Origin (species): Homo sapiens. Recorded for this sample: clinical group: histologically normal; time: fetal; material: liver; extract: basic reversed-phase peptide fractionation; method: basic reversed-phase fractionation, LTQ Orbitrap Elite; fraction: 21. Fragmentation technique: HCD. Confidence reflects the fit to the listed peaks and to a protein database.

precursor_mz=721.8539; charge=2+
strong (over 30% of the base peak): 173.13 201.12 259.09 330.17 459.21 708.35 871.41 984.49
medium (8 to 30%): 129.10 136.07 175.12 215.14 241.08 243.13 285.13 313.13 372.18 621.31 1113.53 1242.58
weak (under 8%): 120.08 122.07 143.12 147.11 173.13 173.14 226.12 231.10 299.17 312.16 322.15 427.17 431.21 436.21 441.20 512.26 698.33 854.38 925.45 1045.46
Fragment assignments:
y(1) +R 175.12
y(5) 621.31
y(6) +S 708.35
y(7) +Y 871.41
y(7)++ 436.21
y(8) +I 984.49
y(9) +E 1113.53
y(10) +E 1242.58
b(2) +SL 201.12
b(3) +E 330.17
b(4) +E 459.21
y(7)-NH3 854.38
b(3)-H2O 312.16
b(4)-H2O 441.20
a(2) 173.13
a(4) 431.21
int(LE-CO) 215.14
int(EE-CO) 231.10
int(EE-H2O) 241.08
int(LE) 243.13
int(EE) 259.09
int(LEE) 372.18
Y immonium 136.07
Proposed peptide: SLEEIYSGC(+57.02)TKR
Conf.: 99%
Theoretical neutral mass: 1441.6871 Da
Source protein: DnaJ homolog subfamily B member 4 (DNAJB4, Q9UDY4)
Observed mass: 1441.693 Da
Stretches of unproven order: S1-L2, G8-K11